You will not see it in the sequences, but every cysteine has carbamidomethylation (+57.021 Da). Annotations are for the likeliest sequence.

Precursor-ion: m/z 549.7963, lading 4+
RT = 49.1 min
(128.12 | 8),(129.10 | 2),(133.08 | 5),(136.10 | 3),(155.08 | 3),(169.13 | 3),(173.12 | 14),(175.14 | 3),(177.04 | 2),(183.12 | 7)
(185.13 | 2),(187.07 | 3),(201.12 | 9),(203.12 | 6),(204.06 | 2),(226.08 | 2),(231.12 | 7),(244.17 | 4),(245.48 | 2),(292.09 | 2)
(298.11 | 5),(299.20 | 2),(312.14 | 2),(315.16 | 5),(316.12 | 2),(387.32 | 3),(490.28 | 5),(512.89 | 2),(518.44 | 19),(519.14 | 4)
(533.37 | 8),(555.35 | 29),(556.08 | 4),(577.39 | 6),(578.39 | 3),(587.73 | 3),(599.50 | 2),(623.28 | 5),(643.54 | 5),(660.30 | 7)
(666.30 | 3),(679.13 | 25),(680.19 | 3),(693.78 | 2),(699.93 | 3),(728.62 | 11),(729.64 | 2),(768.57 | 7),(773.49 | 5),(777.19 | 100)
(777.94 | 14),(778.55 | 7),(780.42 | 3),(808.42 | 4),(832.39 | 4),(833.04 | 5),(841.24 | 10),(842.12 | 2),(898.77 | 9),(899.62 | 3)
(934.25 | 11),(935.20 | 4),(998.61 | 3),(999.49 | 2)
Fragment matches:
  175.14 y1+
  490.28 y4+
  577.39 y5+
  773.49 y7+
  643.54 y11++
  679.13 y12++
  728.62 y13++
  777.19 y14++
  518.44 y14+++
  841.24 y15++
  898.77 y16++
  934.25 y17++
  201.12 b2+
  183.12 b2-H2O+
  312.14 b3-H2O+
  173.12 a2+
  555.35 y15-H2O+++ or y15-NH3+++
Candidate peptides:
1. VTEADQPVAMRPKPVSPFAR (very strong, 99%)
Modifications: none | Molecular formula: C97H158N28O28S | Theoretical neutral mass: 2195.1521 Da | Matched intensity: 60% | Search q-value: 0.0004 | Protein: ABC transporter permease (SB4_12955, A0A147IQJ7) | Residues the ladder does not order: V1-T2, M10-K13, P14-V15, P17-A19

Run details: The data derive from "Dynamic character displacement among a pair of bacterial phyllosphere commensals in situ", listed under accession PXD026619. Organisms in this study: Rhizobium sp. Leaf68 and Sphingomonas sp. Leaf257. The protease used was trypsin. Recorded with HCD fragmentation (instrument: Orbitrap Fusion). Expect fragment mass errors of up to 0.5 m/z.